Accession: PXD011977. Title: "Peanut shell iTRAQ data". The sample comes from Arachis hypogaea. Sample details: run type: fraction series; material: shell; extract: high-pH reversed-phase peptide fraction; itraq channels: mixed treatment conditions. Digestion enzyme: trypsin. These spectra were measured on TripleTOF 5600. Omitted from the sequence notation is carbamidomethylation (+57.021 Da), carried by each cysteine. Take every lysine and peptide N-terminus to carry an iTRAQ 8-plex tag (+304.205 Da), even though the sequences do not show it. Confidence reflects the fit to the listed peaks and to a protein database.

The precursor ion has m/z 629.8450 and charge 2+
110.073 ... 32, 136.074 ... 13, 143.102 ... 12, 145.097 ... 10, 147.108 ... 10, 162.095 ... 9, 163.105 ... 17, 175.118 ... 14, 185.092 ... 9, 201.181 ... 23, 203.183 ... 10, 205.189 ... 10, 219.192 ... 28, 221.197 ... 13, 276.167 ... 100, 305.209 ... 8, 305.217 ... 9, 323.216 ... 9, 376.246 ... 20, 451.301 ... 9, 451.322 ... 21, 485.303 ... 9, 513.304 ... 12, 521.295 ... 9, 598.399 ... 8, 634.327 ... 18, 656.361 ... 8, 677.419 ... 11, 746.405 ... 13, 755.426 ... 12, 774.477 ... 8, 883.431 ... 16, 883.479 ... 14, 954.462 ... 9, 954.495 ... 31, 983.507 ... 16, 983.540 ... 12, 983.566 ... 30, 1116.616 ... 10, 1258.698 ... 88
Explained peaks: 175.118: y1+, 276.167: y2+, 746.405: y6+, 883.479: y7+, 376.246: b1+, 513.304: b2+, 755.426: b4+, 983.540: b6+, 485.303: a2+, 598.399: a3+, 1258.698: precursor+, 110.073: immonium H, 305.209: intact tag
Call: AHIEIDTR [firm, 99%]
Chemical formula: C47[13C]7H91N16[15N]O17
Monoisotopic mass: 1257.6984 Da
Precursor mass error: -18.2 ppm
Explained intensity: 48%
Precursor neutral mass: 1257.675 Da